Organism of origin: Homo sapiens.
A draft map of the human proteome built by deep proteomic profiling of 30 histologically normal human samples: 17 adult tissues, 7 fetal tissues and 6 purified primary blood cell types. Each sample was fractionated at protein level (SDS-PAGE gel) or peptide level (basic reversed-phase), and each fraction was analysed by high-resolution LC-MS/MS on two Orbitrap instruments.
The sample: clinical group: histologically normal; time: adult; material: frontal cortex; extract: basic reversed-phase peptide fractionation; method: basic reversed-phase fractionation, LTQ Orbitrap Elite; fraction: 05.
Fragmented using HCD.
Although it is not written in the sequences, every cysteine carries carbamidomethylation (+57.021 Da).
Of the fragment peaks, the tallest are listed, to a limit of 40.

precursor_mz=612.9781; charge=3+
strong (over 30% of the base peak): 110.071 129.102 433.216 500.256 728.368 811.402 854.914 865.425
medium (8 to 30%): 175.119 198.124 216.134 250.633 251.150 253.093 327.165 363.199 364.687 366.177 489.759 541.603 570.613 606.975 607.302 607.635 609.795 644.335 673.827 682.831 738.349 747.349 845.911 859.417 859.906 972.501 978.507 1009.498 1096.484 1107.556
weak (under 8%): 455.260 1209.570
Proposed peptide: KSKEEQELHDIHSTR
Probability correct: 99%
Mods: none | Theoretical neutral mass: 1835.9126 Da | Matched intensity: 79% | From protein: Neuronal membrane glycoprotein M6-a (GPM6A, P51674) | Organism: Homo sapiens | Observed mass: 1835.912 Da
Assignments:
- 110.071: imm(H)
- 175.119: y1
- 198.124: b2-H2O
- 216.134: b2
- 250.633: y4++
- 251.150: int LH
- 253.093: int HD
- 363.199: y3
- 364.687: y6++
- 366.177: int LHD
- 433.216: y7++
- 455.260: b4-H2O
- 489.759: y8++
- 500.256: y4
- 606.975: prec-H2O+++
- 607.302: prec-NH3+++
- 607.635: prec-NH3+++ M+1
- 609.795: y10-NH3++
- 673.827: y11-H2O++
- 682.831: y11++
- 728.368: y6
- 738.349: y12-H2O++
- 747.349: y12++
- 811.402: y13++
- 845.911: y14-H2O++
- 854.914: y14++
- 859.417: b7
- 865.425: y7
- 972.501: b8
- 978.507: y8
- 1107.556: y9